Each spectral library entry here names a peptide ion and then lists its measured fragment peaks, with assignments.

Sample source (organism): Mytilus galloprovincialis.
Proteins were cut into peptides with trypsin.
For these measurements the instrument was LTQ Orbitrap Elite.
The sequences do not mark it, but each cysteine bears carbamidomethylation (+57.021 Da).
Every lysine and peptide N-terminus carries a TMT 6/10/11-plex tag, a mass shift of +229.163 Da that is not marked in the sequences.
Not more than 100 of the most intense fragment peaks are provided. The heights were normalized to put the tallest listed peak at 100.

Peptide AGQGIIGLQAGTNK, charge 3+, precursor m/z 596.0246
101.070;8 imm(Q)
110.071;12
120.081;10
136.076;6
143.118;10 internal GI-28
155.082;3
158.092;2
169.134;2
171.113;6 internal GI
172.108;2 internal QA-28
173.150;2
175.119;7
176.160;2
183.077;2
185.092;2
186.153;2
188.160;4
197.129;2
200.103;2 internal QA
229.167;2
230.170;71 intact tag
242.150;3 internal LQ
248.181;9
253.242;70
257.255;73
259.262;5
259.274;73
273.213;3 a1
299.171;2 internal QGI
301.208;4 b1
305.161;2
313.243;4
315.259;2
317.175;2
322.187;13
328.700;2
330.270;5
349.305;3
358.229;5 b2
376.276;28 y1
382.370;5
390.200;2
433.297;2
447.312;2
458.292;2 a3
473.294;2 y2-17
473.330;2
475.345;2
486.288;12 b3
490.319;20 y2
503.284;2
515.316;4 a4
542.305;2
543.309;75 b4
573.357;3 y3-18
588.356;3
588.429;2
591.367;13 y3
602.354;4
627.395;1
628.398;45 a5
630.372;8 y4-18
648.388;45 y4
655.389;2
656.393;100 b5
685.503;4
692.381;2
700.419;2
701.411;8 y5-18
703.402;3
715.439;4
719.424;40 y5
722.422;3
741.482;7 a6
769.477;23 b6
778.061;1
782.508;2
793.363;4
812.450;3
814.505;1
815.945;2
816.483;2
825.497;2
826.499;87 b7
830.457;12 y6-17
847.484;8 y6
904.476;2
911.587;9 a8
939.582;17 b8
999.575;1 y8-18
1017.580;2 y8
1031.646;3
1033.640;4
1034.654;6
1035.639;5
1040.644;2
1067.634;3 b9
1078.522;1
1308.701;2
1470.736;3
Confidence: near certain, 99%

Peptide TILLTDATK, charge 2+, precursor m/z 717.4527
110.071;9
120.081;3
133.043;2
136.076;5
158.137;1
159.091;3
167.917;1
168.081;1
169.133;2
171.525;2
173.149;4
175.119;2
176.159;3
180.046;1
184.282;1
188.159;5
189.258;2
208.504;2
216.689;2
219.164;2
219.468;1
220.487;2
221.160;2
228.856;1
230.170;56 intact tag
248.181;6
251.247;78
255.261;71
259.274;100
261.281;5
287.191;5
303.143;2
303.223;10 a1
307.105;2
313.210;3
331.217;28 b1
341.637;2
349.304;5
358.052;2
376.275;19 y1
414.247;2
416.306;9 a2
419.591;2
443.321;2
444.301;27 b2
459.435;2
477.321;6 y2
482.259;2
529.388;4 a3
545.099;2
548.359;25 y3
550.631;2
557.385;31 b3
560.355;2
663.389;10 y4
664.382;3
670.468;16 b4
703.407;2
764.435;22 y5
771.515;5 b5
870.727;2
877.517;20 y6
886.543;20 b6
905.906;3
957.584;3 b7
990.602;20 y7
1039.741;3
1096.660;4
1103.687;13 y8
1126.712;3
1135.439;4
1173.353;3
1204.717;3
1259.763;5
1275.763;8
1276.779;18
1278.779;14
1322.690;3
1376.038;4
Confidence: near certain, 99%

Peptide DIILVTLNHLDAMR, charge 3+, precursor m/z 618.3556
101.031;9
104.649;10
106.201;11
107.553;8
110.071;52 imm(H)
118.314;9
120.744;11
123.225;10
133.416;10
133.539;12
133.862;9
157.716;10
167.581;10
179.488;9
190.302;9
190.348;9
224.368;10
234.445;11
255.260;30
259.274;21
295.524;11
313.693;12
343.471;11
377.195;22 y3
398.508;15
430.285;14 a2
458.280;42 b2
485.364;14
495.804;13
520.395;12
534.111;12
571.363;100 b3
598.723;12
605.305;17 y5
620.187;13
625.674;16
684.448;92 b4
719.226;15
735.690;15
742.365;22 y6
783.513;22 b5
801.819;19
856.272;13
856.411;26 y7
914.861;19
921.988;16
969.488;28 y8
991.979;17
1049.111;17
1076.034;17
1227.793;19
1325.176;17
1375.985;19
1384.450;19
1404.077;19
1520.856;19
1534.366;19
1669.084;23
Confidence: near certain, 99%

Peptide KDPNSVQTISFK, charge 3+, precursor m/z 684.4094
101.071;3 imm(Q)
110.071;4
120.080;3 imm(F)
156.123;2
173.149;3
187.144;4
188.160;3
195.075;2
212.102;2
230.170;62 intact tag
248.181;2
253.241;92
255.249;7
257.255;81
259.261;5
259.274;100
273.213;6
299.134;2 internal PNS
301.207;11
317.202;2
330.269;4
344.213;3
351.310;3
376.275;34 y1
393.263;2
414.290;7
431.302;3
440.708;2
447.309;3
457.278;4 b4(2+)
473.327;5
486.796;4
496.753;2
523.344;20 y2
536.330;4
545.327;7
546.329;9
548.333;6
574.321;4
587.427;4 b1
594.380;7
604.364;3
610.375;65 y3
635.987;2
665.418;6
679.233;3
702.380;3
702.452;35 b2
723.460;23 y4
749.395;3
760.730;2
773.412;9
793.473;4
800.883;2
805.501;3
824.436;4
824.505;39 y5
831.493;3
863.471;3
874.633;3
892.480;3
913.544;7 b4
920.481;4
935.533;6 y6-17
944.529;5
952.561;17 y6
953.501;10
956.099;3
972.583;7 a5
999.575;2
1000.576;12 b5
1006.249;3
1051.635;6 y7
1088.587;7
1090.071;3
1111.525;2
1139.664;3
1195.379;3
1195.659;3
1208.665;3
1209.667;14
1211.675;27
1213.677;3
1227.703;6 b7
1278.030;3
1310.415;3
1328.742;5 b8
1349.750;15 y10
1390.628;3
1391.273;3
1399.033;3
1477.960;3
1690.047;4
1734.952;4
1736.935;4
1739.958;8
1743.946;5
1836.586;4
1946.278;4
1988.769;4
Confidence: near certain, 99%